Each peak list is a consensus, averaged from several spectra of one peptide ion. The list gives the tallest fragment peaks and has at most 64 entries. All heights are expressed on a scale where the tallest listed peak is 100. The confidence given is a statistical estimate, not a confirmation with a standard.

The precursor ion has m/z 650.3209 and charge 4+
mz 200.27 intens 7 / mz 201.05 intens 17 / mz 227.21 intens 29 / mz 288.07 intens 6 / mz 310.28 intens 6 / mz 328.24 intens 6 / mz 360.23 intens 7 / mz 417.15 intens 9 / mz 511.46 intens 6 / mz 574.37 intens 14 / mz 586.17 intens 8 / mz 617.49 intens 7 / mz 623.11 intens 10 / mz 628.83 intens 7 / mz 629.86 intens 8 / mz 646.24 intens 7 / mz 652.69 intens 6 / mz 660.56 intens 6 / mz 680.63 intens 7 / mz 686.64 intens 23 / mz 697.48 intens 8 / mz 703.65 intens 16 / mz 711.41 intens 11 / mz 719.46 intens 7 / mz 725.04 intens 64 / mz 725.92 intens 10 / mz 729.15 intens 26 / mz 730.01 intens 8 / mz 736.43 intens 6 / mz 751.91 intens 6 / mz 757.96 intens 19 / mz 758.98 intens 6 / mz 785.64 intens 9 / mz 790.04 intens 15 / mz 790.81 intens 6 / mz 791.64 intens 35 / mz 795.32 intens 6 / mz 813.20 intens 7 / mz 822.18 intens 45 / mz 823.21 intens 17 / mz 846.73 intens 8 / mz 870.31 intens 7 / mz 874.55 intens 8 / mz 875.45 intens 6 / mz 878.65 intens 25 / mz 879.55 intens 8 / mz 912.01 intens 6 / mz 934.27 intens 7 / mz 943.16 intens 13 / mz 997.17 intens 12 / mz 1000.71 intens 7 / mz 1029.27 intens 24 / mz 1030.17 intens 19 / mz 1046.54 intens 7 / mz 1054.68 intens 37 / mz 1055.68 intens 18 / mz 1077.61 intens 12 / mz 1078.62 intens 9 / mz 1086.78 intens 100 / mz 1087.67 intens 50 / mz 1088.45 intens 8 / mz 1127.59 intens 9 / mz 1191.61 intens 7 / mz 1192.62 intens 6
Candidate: IITVDGDEIGEHQGLM[Oxidation]YHTLGQR (near certain)
Modifications: oxidation on M16; Formula: C111H176N32O38S; Monoisotopic mass: 2597.2544 Da; Share of listed intensity explained: 59%; Protein match: tRNA-specific 2-thiouridylase MnmA (mnmA, P25745); Taxon: Escherichia coli; Order not shown by the fragments: G10-E11, G14-L15, T19-L20, G21-R23
Matched peaks: 227.21 [b2], 310.28 [b3-H2O], 328.24 [b3], 360.23 [y3], 511.46 [y8²⁺], 574.37 [y5], 586.17 [y15³⁺], 660.56 [y11²⁺], 686.64 [y18³⁺], 711.41 [y6], 725.04 [y19³⁺], 729.15 [y12²⁺], 757.96 [y20³⁺], 791.64 [y21³⁺], 822.18 [y14²⁺], 874.55 [y7], 875.45 [y7 isotope], 878.65 [y15²⁺], 943.16 [y16²⁺], 1000.71 [y17²⁺], 1029.27 [y18²⁺], 1054.68 [b19-H2O²⁺], 1077.61 [y19-H2O²⁺], 1086.78 [y19²⁺], 1191.61 [y10], 1192.62 [y10 isotope]

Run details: The analysed material came from Escherichia coli. Precursor fragmentation: HCD. MS2 resolution: low (0.5 m/z tolerance).